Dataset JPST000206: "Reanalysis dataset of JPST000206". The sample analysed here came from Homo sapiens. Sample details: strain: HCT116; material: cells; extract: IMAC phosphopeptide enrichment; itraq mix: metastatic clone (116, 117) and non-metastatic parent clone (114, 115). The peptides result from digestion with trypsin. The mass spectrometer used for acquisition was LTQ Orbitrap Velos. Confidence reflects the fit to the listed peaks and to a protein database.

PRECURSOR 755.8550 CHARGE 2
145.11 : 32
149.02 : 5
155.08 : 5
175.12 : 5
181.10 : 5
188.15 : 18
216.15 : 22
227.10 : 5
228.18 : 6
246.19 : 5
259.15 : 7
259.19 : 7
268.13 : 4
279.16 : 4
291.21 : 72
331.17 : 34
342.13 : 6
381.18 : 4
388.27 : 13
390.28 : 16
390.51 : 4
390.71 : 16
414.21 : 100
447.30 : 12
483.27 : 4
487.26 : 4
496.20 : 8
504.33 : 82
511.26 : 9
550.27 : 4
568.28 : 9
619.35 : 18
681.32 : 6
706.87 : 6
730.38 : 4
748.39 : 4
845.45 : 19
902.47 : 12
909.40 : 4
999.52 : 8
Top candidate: (+144.10)-ADT(+79.97)PGPEDGGVK(+144.10) [0.99]
Elemental formula: C55[13C]6H100N15[15N]2O25P
Error: -0.1 ppm
Matched intensity: 84%
Bonds covered: 11 of 11
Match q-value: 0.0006
Protein: Histone-lysine N-methyltransferase 2D (KMT2D, O14686)
Stretches of unproven order: none
Marked peaks: 145.11: whole tag | 155.08: internal PG | 188.15: a(1) | 216.15: b(1) | 227.10: internal PE | 291.21: y(1) | 331.17: b(2) | 342.13: internal PED | 381.18: internal PGPE | 390.28: y(2) | 414.21: b(3)-H3PO4 | 447.30: y(3) | 496.20: internal PGPED | 504.33: y(4) | 511.26: b(4)-H3PO4 | 568.28: b(5)-H3PO4 | 619.35: y(5) | 706.87: p-H3PO4++ | 730.38: y(6)-H2O | 748.39: y(6) | 845.45: y(7) | 902.47: y(8) | 909.40: b(8)-H3PO4 | 999.52: y(9)